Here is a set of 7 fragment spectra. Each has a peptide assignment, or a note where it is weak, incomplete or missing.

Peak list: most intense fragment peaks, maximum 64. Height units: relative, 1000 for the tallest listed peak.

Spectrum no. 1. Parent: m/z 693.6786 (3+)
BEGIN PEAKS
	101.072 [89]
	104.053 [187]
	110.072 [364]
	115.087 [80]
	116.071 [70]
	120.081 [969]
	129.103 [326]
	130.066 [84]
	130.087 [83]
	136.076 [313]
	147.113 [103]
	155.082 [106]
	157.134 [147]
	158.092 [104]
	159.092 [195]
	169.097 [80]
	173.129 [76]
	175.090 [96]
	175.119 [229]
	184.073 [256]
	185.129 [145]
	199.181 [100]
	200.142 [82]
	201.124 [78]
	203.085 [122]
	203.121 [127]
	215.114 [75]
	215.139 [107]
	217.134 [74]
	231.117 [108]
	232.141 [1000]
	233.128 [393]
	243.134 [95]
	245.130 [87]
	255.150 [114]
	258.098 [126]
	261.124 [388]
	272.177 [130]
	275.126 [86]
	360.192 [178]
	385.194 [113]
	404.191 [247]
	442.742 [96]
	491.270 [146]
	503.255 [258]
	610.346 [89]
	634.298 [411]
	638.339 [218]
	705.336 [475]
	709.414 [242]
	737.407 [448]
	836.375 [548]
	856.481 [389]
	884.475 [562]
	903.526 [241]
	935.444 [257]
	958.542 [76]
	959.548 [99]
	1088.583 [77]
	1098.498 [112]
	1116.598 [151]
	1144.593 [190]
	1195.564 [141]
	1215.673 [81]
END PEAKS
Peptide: NNRPGVVFPYVMAMVGDGR
Conf.: confident
Runners-up: nothing close
Molecular formula: C91H143N27O25S2; Intensity explained: 73%
Marked peaks: 104.05 is M immonium, 120.08 is F immonium, 136.08 is Y immonium, 155.08 is int PG, 158.09 is y1-NH3+, 175.09 is int MA-CO, 175.12 is y1+, 203.09 is int MA, 203.12 is int VM-CO, 215.11 is y2-NH3+, 217.13 is int FP-CO, 231.12 is int VM, 232.14 is y2+, 233.13 is int PY-CO, 245.13 is int FP, 261.12 is int PY, 360.19 is int PYV, 385.19 is b3+, 404.19 is y4+, 442.74 is b8++, 491.27 is b9++, 503.26 is y5+, 610.35 is a6+, 634.30 is y6+, 638.34 is b6+, 705.34 is y7+, 709.41 is a7+, 737.41 is b7+, 836.38 is y8+, 856.48 is a8+, 884.48 is b8+, 935.44 is y9+, 1098.50 is y10+, 1116.60 is a10+, 1144.59 is b10+, 1195.56 is y11+

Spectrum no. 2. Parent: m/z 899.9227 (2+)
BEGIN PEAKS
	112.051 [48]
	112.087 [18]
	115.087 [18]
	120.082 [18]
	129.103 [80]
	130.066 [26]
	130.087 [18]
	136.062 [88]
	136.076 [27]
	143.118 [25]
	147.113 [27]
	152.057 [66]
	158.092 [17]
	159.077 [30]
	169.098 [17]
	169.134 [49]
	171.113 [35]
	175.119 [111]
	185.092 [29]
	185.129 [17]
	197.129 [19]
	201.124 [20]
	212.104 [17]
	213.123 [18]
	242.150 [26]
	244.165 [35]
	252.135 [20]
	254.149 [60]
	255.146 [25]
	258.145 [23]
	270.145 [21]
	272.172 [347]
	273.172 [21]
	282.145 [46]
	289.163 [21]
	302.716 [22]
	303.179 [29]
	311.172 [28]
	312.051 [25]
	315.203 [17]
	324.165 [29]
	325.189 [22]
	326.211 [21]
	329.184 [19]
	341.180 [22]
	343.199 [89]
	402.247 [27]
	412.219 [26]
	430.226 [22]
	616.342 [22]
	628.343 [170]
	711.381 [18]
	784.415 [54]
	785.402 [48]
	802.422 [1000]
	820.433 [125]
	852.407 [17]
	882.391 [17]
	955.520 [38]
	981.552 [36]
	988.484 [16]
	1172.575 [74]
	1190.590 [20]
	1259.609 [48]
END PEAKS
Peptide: TGIAVSPSGGYT(+79.97)PEVQR
Conf.: likely
Runners-up: TGIAVS(+79.97)PSGGYTPEVQR (unlikely)
The site of the modification is ambiguous.
Marked peaks, assuming the first: 112.09 is R-NH3 immonium, 136.08 is Y immonium, 158.09 is y1-NH3+, 159.08 is b2+, 175.12 is y1+, 242.15 is int GIA, 244.17 is a3+, 254.15 is b3-H2O+, 258.15 is int AVS, 303.18 is y2+, 315.20 is a4+, 325.19 is b4-H2O+, 343.20 is b4+, 402.25 is y3+, 628.34 is y5+, 711.38 is y6-H3PO4+, 988.48 is y9-H3PO4+, 1172.58 is y11-H3PO4+, 1259.61 is y12-H3PO4+

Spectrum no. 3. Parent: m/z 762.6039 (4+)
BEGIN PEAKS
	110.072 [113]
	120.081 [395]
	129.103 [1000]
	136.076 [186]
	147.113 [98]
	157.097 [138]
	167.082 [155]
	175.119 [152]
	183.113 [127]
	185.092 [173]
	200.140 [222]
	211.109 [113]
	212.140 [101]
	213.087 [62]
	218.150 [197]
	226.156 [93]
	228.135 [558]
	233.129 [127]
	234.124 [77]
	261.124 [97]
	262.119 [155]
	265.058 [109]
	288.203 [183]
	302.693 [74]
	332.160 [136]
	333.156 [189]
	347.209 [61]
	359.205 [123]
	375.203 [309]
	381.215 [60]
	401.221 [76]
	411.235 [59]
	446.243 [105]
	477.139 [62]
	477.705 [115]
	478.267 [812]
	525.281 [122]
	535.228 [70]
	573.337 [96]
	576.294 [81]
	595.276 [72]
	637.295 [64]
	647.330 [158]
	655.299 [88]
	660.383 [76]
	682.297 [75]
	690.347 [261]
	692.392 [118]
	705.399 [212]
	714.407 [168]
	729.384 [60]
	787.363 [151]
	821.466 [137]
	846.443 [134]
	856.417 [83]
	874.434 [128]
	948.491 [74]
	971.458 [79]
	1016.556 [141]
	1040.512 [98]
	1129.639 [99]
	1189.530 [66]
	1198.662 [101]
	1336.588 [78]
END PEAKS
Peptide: INFAKPPSASNT(+79.97)PGHDGAFPSPSPDPYAK
Conf.: unlikely
Runners-up: INFAKPPSASNTPGHDGAFPS(+79.97)PSPDPYAK (unlikely); INFAKPPSAS(+79.97)NTPGHDGAFPSPSPDPYAK (unlikely); INFAKPPS(+79.97)ASNTPGHDGAFPSPSPDPYAK (unlikely)
The site of the modification is ambiguous.
Marked peaks, assuming the first: 110.07 is H immonium, 120.08 is F immonium, 129.10 is y1-H2O+, 136.08 is Y immonium, 147.11 is y1+, 200.14 is a2+, 211.11 is b2-NH3+, 218.15 is y2+, 228.14 is b2+, 332.16 is int FPS, 333.16 is int NFA, 347.21 is a3+, 375.20 is b3+, 381.22 is y3+, 446.24 is b4+, 478.27 is y4+, 535.23 is int PGHDGA, 690.35 is y6+, 856.42 is y8-H2O+, 874.43 is y8+, 1040.51 is y10-H2O+

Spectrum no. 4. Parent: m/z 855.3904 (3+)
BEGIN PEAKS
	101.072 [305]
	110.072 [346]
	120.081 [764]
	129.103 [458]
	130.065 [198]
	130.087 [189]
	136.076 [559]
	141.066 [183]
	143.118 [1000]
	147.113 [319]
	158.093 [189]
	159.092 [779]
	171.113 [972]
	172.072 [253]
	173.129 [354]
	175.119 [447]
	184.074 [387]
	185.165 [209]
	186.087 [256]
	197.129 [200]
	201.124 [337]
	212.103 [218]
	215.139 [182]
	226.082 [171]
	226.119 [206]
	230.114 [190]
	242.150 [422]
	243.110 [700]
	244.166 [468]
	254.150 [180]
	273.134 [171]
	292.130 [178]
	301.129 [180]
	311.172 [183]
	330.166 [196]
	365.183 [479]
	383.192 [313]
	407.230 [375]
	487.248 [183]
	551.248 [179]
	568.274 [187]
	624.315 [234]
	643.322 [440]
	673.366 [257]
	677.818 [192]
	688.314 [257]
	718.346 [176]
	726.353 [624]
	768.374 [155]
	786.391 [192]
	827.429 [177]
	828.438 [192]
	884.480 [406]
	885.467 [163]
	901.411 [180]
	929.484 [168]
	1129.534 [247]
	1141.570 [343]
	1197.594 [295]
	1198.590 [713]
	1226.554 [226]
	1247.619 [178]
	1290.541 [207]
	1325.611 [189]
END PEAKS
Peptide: AVANWNDYGALVEAC(+57.02)IEHGEAM(+15.99)K
Conf.: probable
Runners-up: nothing close
Molecular formula: C110H166N30O37S2; Intensity explained: 34%
Marked peaks: 110.07 is H immonium, 129.10 is y1-H2O+, 130.09 is y1-NH3+, 136.08 is Y immonium, 143.12 is a2+, 147.11 is y1+, 159.09 is W immonium, 171.11 is b2+, 242.15 is b3+, 292.13 is int YGA, 365.18 is y3+, 487.25 is y5-CH4SO+, 551.25 is y5+, 688.31 is y6+, 1226.55 is y11-CH4SO+, 1290.54 is y11+, 1325.61 is y12-CH4SO+

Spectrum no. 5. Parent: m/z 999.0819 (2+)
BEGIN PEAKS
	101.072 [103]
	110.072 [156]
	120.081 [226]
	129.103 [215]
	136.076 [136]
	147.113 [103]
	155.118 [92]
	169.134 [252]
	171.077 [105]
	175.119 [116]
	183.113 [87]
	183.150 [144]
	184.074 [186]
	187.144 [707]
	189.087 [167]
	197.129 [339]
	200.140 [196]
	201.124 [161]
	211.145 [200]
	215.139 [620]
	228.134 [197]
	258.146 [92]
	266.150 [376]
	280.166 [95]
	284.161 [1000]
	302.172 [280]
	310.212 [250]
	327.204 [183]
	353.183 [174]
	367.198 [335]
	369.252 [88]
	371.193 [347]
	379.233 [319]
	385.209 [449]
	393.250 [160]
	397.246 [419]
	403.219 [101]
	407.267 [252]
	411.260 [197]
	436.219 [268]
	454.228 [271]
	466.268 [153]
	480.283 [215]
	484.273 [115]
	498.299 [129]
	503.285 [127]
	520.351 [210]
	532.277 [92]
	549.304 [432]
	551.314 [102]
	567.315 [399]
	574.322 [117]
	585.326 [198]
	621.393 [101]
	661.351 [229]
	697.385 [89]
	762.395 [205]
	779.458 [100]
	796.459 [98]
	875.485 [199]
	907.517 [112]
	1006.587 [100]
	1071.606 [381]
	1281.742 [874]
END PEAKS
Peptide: TISTLSIPLPVLTSAQVEK
Conf.: confident
Runners-up: nothing close
Molecular formula: C90H157N21O29; Intensity explained: 57%
Marked peaks: 101.07 is Q immonium, 129.10 is y1-H2O+, 147.11 is y1+, 171.08 is int ST-H2O, 183.11 is int IS-H2O, 183.15 is int IP-CO, 187.14 is a2+, 189.09 is int ST, 197.13 is b2-H2O+, 200.14 is int QV-CO, 201.12 is int IS, 211.15 is int IP, 215.14 is b2+, 228.13 is int QV, 258.15 is y2-H2O+, 284.16 is b3-H2O+, 302.17 is b3+, 310.21 is int LPV, 385.21 is b4-H2O+, 403.22 is b4+, 407.27 is int PLPV, 411.26 is int LSIP, 503.29 is y4+, 520.35 is int PLPVL, 574.32 is y5+, 585.33 is b6-H2O+, 661.35 is y6+, 762.40 is y7+, 875.49 is y8+, 1071.61 is y10+, 1281.74 is y12+

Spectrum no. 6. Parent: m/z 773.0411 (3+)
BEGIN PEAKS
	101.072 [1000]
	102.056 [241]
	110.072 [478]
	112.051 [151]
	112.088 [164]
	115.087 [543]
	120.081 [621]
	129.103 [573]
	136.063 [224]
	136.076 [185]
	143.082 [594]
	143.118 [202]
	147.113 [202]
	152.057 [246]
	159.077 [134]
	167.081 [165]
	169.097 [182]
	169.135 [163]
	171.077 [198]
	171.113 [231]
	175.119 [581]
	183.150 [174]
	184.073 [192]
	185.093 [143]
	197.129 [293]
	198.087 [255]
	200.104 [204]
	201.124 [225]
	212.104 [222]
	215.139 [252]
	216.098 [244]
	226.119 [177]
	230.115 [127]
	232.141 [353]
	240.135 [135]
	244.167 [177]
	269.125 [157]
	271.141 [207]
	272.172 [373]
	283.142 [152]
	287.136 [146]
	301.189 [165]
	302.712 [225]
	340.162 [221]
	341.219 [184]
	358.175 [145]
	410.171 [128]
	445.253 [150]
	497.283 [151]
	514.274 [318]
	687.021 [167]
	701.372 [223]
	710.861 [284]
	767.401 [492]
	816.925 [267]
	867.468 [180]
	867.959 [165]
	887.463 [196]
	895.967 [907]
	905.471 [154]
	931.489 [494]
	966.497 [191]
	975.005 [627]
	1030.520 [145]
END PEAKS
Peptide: AAQSAGTVLSNSPIRHDS(+79.97)VNGR
Conf.: probable
Runners-up: AAQSAGTVLSNS(+79.97)PIRHDSVNGR (unlikely)
The site of the modification is ambiguous.
Molecular formula: C91H154N33O36P; Intensity explained: 50%
Marked peaks, assuming the first: 101.07 is Q immonium, 110.07 is H immonium, 112.09 is R-NH3 immonium, 115.09 is a2+, 143.08 is b2+, 175.12 is y1+, 198.09 is int SAG-H2O, 212.10 is int AGT-H2O, 216.10 is int SAG, 230.12 is int AGT, 232.14 is y2+, 269.13 is int AQS-H2O, 271.14 is b3+, 287.14 is int AQS, 340.16 is b4-H2O+, 358.18 is b4+, 445.25 is y4+, 514.27 is y5-H3PO4+, 710.86 is y13-H3PO4++, 767.40 is y14-H3PO4++, 895.97 is y17-H3PO4++, 931.49 is y18-H3PO4++, 975.01 is y19-H3PO4++

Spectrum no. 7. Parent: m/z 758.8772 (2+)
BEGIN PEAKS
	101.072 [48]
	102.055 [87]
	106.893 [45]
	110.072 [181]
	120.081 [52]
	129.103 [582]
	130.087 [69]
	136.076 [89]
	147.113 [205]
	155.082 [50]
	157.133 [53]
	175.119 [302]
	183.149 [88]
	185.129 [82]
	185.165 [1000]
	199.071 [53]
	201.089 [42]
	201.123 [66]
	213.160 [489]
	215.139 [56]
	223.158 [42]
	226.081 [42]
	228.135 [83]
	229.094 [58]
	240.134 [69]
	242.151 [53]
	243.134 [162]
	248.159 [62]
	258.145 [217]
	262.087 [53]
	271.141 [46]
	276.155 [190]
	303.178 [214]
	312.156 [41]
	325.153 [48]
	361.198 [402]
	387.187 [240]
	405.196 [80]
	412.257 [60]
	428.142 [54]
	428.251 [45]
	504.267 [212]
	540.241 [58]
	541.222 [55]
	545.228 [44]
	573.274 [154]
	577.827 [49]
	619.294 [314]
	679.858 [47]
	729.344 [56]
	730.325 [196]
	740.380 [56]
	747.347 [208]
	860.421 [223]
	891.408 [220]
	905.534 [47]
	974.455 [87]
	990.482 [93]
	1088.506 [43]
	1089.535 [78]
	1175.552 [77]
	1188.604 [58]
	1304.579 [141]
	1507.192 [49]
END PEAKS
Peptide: VLESNNIQDVEEK
Conf.: confident
Runners-up: nothing close
Molecular formula: C63H105N17O26; Intensity explained: 60%
Marked peaks: 101.07 is Q immonium, 102.06 is E immonium, 129.10 is y1-H2O+, 130.09 is y1-NH3+, 147.11 is y1+, 185.17 is a2+, 213.16 is b2+, 215.14 is int LE-CO, 228.14 is int NI, 229.09 is int NN, 242.15 is int IQ, 243.13 is int LE, 258.15 is y2-H2O+, 276.16 is y2+, 387.19 is y3-H2O+, 405.20 is y3+, 504.27 is y4+, 619.29 is y5+, 729.34 is y6-H2O+, 730.33 is y6-NH3+, 747.35 is y6+, 860.42 is y7+, 1088.51 is y9+, 1175.55 is y10+, 1304.58 is y11+

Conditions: Sample species: Neurospora crassa. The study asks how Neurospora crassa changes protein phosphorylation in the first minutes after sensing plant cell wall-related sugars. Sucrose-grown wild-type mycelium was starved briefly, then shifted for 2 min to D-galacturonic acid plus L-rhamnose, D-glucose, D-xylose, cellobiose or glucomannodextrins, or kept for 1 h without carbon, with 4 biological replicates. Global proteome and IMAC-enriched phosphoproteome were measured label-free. Protein digestion was performed with trypsin. Data were collected on Q Exactive.